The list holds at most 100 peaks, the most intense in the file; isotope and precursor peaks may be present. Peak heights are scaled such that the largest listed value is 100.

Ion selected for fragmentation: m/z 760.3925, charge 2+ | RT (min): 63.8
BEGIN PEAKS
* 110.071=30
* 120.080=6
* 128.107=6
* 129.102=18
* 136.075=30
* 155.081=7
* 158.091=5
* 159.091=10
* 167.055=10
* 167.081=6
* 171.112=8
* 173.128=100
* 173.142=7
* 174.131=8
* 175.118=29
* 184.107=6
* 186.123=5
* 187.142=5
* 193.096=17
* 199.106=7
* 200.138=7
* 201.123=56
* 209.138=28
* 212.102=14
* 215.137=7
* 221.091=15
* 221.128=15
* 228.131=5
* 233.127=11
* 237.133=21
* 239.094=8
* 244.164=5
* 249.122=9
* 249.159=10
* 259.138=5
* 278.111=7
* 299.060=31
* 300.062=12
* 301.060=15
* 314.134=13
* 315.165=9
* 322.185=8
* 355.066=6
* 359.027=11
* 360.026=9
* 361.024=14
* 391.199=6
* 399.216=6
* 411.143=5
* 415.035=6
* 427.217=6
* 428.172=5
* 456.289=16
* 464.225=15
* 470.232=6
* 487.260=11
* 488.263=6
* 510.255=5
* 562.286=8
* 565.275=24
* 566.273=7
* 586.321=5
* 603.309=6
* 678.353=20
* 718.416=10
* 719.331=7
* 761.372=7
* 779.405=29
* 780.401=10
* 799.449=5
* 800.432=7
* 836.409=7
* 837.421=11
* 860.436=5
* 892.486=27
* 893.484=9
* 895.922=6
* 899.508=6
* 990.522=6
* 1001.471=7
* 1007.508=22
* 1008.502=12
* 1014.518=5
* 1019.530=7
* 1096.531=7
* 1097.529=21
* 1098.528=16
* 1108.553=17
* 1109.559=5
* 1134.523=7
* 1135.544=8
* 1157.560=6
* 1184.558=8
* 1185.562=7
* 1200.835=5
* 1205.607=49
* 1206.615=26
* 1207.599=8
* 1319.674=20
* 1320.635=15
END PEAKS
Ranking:
#1 TVNPTDLTLTGMTR [0.99]
Mods: none | Elemental formula: C63H110N18O23S | Explained intensity: 41% | Cleavages seen: 10 of 13 | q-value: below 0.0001
Matched peaks:
m/z 158.091: y1-17
m/z 173.128: a2
m/z 174.131: a2 isotope
m/z 175.118: y1
m/z 201.123: b2
m/z 259.138: y2-17
m/z 314.134: internal-PTD
m/z 315.165: b3
m/z 427.217: internal-PTDL
m/z 428.172: internal-NPTD
m/z 464.225: y4
m/z 565.275: y5
m/z 603.309: y11^2
m/z 678.353: y6
m/z 779.405: y7
m/z 892.486: y8
m/z 893.484: y8 isotope
m/z 1007.508: y9
m/z 1008.502: y9 isotope
m/z 1096.531: b11-17
m/z 1108.553: y10
m/z 1109.559: y10 isotope
m/z 1205.607: y11
m/z 1206.615: y11 isotope
m/z 1319.674: y12

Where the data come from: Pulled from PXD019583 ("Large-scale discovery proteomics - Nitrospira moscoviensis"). Sample: Nitrospira moscoviensis. Enzyme used for proteolysis: trypsin. Mass spectrometer: Q Exactive.